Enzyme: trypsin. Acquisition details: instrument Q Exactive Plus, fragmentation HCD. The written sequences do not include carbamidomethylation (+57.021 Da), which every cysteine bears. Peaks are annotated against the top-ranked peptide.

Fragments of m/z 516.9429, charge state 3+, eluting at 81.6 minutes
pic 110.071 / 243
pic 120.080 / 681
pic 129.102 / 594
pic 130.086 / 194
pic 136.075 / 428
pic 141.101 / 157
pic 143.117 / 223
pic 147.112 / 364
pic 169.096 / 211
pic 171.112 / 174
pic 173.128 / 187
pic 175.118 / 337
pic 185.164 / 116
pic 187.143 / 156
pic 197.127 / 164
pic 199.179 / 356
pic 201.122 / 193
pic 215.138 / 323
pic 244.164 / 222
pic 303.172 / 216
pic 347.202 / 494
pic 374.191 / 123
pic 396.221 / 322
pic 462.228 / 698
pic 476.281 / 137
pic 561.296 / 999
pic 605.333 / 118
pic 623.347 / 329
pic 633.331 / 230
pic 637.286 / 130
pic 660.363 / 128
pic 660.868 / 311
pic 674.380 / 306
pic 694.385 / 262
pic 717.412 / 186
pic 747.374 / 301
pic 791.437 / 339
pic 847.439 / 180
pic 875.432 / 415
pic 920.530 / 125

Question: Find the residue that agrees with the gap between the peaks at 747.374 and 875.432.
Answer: The distance between the peaks is 128.058, which fits the residue mass of glutamine (Q), 128.059.

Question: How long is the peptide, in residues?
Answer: Number of residues: 13.

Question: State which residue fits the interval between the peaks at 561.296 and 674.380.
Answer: The separation is 113.084, consistent with leucine or isoleucine (L/I) at residue mass 113.084.

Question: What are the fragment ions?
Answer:
y1 +R 175.118
y3 +AT 347.202
y4 +D 462.228
y5 +V 561.296
y6 +L 674.380
b5 633.331
b6 +N 747.374
b6(2+) 374.191
b7 +Q 875.432
a5 605.333
a7 847.439
immonium F 120.080

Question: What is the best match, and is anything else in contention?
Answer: SERFINQLVDATR
P(correct): 99%

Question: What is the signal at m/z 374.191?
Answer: The ion b6(2+) accounts for m/z 374.191: the first 6 residues (SERFIN), charge 2+.

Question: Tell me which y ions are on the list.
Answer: y1, y3, y4, y5 and y6.